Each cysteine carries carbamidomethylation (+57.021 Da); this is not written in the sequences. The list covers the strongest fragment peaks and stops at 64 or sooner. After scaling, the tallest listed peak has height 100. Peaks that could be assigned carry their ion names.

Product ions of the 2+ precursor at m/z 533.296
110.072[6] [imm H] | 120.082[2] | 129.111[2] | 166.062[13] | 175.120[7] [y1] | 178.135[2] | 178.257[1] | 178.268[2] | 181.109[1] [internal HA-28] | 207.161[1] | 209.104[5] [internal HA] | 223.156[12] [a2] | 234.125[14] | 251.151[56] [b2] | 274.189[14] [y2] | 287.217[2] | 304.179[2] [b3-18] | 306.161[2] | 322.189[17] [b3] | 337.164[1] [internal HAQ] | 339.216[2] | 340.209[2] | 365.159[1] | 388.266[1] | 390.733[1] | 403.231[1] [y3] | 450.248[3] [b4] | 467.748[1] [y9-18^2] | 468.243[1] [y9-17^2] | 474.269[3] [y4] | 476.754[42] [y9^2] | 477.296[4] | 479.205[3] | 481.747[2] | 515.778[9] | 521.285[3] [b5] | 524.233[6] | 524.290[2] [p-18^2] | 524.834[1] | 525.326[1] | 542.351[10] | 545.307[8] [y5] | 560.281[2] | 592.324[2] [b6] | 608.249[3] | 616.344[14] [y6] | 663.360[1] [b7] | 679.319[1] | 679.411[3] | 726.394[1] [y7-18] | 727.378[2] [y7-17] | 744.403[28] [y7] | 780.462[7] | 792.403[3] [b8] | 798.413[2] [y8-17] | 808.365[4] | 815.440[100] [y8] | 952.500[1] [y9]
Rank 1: LHAQAAAEVR
P(correct): 0.99
Formula: C45H76N16O14 | Calculated monoisotopic mass: 1064.5727 Da | Explained intensity: 77% | Bonds covered: 9 of 9 | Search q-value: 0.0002 | Source protein: Cytochrome P450 monooxygenase protein (RHE_PD00251, Q8KLD8) | Protein positions: 424-433 | Species: Rhizobium etli | Observed mass: 1064.577 Da

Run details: The sample was prepared from Rhizobium etli CFN 42. Recorded for this sample: strain: CFN42; material: bacteroids from root nodules; setting: symbiosis with Phaseolus vulgaris; time: 18 days post-inoculation. Enzyme used for proteolysis: trypsin. Acquired on LTQ with HCD.